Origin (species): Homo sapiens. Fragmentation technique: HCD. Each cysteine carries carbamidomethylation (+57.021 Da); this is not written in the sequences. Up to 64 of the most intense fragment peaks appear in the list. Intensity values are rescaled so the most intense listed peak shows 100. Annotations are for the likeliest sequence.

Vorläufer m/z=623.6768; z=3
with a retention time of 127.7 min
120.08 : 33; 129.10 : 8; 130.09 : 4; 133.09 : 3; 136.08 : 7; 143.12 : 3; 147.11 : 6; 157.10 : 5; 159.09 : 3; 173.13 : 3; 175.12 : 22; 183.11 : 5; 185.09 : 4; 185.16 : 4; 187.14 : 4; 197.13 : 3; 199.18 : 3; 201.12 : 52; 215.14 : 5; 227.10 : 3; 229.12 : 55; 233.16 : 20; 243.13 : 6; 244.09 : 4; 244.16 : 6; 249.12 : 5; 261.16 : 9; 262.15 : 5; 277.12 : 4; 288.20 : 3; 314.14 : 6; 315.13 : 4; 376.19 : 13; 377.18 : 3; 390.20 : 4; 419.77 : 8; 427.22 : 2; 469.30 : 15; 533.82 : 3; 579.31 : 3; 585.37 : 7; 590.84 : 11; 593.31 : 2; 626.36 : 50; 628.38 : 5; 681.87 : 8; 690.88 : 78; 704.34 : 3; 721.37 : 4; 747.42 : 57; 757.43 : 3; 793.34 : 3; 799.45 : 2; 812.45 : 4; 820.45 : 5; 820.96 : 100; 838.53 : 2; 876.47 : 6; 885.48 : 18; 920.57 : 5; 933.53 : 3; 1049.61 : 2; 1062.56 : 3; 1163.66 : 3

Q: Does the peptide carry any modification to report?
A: The answer is no.

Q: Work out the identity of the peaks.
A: immonium F (120.08) | y1+ (175.12) | int(TL-CO) (187.14) | int(VP) (197.13) | a2+ (201.12) | int(TL) (215.14) | b2+ (229.12) | int(FL-CO) (233.16) | int(LE) (243.13) | int(NE) (244.09) | int(EF-CO) (249.12) | int(FL) (261.16) | int(EF) (277.12) | y2+ (288.20) | int(EAN) (315.13) | b3+ (376.19) | int(EFL) (390.20) | y7++ (419.77) | y8++ (469.30) | y9++ (533.82) | y5+ (585.37) | y10++ (590.84) | y11++ (626.36) | y12-H2O++ (681.87) | y12++ (690.88) | y13++ (747.42) | y14-NH3++ (812.45) | y14++ (820.96) | y7+ (838.53) | y15-H2O++ (876.47) | y15++ (885.48) | y8-NH3+ (920.57) | y9-NH3+ (1049.61) | y10-NH3+ (1163.66)

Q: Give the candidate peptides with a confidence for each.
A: VEFLEANEVPRPVTLR
Confidence: 0.99

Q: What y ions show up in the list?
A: y1, y2, y5, y7, y8, y9, y10, y11, y12, y13, y14 and y15.

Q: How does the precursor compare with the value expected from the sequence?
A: With a calculated m/z of 623.6791, the error comes to -3.8 ppm.

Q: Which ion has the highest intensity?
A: Peak at m/z 820.96, assigned y14++: the last 14 residues (FLEANEVPRPVTLR), charge 2+.